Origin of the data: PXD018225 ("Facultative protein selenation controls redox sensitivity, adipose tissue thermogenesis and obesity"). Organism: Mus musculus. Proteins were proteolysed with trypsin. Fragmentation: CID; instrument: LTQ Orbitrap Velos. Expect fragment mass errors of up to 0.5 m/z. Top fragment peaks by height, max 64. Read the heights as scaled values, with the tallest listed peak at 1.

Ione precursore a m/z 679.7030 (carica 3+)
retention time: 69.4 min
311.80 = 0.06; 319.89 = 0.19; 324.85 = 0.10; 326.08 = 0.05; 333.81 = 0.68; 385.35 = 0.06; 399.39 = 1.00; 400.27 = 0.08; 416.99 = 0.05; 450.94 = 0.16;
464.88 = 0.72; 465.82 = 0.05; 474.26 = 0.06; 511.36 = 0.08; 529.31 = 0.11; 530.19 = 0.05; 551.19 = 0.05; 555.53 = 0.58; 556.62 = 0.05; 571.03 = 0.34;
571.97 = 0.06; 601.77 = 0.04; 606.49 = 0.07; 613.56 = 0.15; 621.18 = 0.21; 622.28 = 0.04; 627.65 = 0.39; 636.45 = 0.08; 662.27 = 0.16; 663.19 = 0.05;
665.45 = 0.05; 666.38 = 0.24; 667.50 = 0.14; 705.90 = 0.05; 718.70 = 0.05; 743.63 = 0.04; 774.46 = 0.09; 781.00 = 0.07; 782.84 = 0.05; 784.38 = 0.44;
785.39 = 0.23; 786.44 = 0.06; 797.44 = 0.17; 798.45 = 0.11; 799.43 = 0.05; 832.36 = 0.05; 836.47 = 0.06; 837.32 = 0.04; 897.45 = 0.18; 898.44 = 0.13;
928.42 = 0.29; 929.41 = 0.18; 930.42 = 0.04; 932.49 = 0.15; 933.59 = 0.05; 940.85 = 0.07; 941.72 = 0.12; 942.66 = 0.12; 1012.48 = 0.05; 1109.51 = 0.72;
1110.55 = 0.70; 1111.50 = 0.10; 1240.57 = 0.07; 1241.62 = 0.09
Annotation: 333.81: b4++, 399.39: b5++, 464.88: b6++, 474.26: y4, 511.36: b3-H2O, 529.31: b3, 530.19: b3 13C, 555.53: y10++, 571.03: b8++, 621.18: y11++, 627.65: b9++, 666.38: b4, 667.50: b4 13C, 784.38: y7, 785.39: y7 13C, 797.44: b5, 798.45: b5 13C, 897.45: y8, 898.44: y8 13C, 928.42: b6, 929.41: b6 13C, 932.49: b15++, 1012.48: y9, 1109.51: y10, 1240.57: y11
Interpretation: [+229.1629]-VVTHMMPDLPNVGLER
Probability correct: 0.99
Modifications: a TMT 6/10/11-plex tag on the N-terminus; Calculated mass: 2036.0750 Da; Matched intensity: 68%; Order not shown by the fragments: V1-T3, P10-V12, G13-E15